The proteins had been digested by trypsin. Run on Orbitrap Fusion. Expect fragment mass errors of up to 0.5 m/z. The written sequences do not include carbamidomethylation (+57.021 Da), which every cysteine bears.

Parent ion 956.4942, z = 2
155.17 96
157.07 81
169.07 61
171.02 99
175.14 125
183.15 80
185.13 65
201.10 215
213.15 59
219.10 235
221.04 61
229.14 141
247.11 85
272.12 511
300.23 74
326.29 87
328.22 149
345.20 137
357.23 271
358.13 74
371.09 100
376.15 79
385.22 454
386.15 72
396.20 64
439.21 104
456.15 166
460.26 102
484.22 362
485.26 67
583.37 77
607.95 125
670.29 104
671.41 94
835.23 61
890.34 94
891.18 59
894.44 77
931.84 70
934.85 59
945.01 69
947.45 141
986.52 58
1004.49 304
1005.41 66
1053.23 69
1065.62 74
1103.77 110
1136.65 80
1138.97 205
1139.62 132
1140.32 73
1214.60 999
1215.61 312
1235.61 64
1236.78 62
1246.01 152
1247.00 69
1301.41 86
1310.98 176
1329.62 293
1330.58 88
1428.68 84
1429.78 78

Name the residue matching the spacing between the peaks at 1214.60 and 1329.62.
The match is aspartate (D): gap 115.02, residue mass 115.03.

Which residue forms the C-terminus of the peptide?
R, arginine.

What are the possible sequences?
GVDLVVDPIGGPAFDDAVR (prob. 99%)

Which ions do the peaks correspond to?
157.07 → b2+
175.14 → y1+
272.12 → b3+
328.22 → y3-NH3+
345.20 → y3+
357.23 → a4+
385.22 → b4+
386.15 → b4+ iso1
460.26 → y4+
484.22 → b5+
485.26 → b5+ iso1
583.37 → b6+
607.95 → y12++
670.29 → a7+
890.34 → y8+
891.18 → y8+ iso1
986.52 → y10-H2O+
1004.49 → y10+
1005.41 → y10+ iso1
1214.60 → y12+
1215.61 → y12+ iso1
1329.62 → y13+
1330.58 → y13+ iso1
1428.68 → y14+
1429.78 → y14+ iso1

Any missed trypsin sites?
No missed sites.

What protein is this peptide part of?
Oxidoreductase, zinc-binding dehydrogenase family protein (MSMEG_0097, A0QNM5), residues 205 to 223.